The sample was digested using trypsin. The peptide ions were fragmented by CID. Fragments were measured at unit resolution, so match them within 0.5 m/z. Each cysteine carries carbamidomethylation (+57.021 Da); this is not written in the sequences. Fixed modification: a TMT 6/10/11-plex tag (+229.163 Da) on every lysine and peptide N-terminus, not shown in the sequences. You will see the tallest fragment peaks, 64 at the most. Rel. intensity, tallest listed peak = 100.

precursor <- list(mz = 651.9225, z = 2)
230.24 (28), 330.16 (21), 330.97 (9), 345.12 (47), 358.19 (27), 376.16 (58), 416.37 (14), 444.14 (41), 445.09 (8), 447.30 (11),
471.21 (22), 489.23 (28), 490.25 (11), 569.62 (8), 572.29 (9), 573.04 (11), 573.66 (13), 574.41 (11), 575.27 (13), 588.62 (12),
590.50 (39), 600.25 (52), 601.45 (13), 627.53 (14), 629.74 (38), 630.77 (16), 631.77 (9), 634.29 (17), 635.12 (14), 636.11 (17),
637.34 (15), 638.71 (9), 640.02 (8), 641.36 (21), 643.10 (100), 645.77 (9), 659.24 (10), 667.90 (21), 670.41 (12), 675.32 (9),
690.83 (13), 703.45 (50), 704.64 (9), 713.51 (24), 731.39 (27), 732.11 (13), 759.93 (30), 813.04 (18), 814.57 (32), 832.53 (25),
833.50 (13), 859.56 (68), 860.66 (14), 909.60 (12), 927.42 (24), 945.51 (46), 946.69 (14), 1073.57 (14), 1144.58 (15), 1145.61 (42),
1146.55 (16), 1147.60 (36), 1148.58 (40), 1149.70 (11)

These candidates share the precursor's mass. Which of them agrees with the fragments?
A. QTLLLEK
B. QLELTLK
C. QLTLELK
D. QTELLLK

Select B (QLELTLK). The counts of b and y ions that match are 6 for A, 13 for B, 11 for C and 7 for D.

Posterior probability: 0.99
What each peak is: 330.16: a1, 358.19: b1, 376.16: y1, 471.21: b2, 489.23: y2, 490.25: y2 isotope, 572.29: a3 or y3-H2O, 590.50: y3, 600.25: b3, 643.10: p-H2O++, 703.45: y4, 704.64: y4 isotope, 713.51: b4, 814.57: b5, 832.53: y5, 833.50: y5 isotope, 909.60: b6-H2O, 927.42: b6, 945.51: y6, 946.69: y6 isotope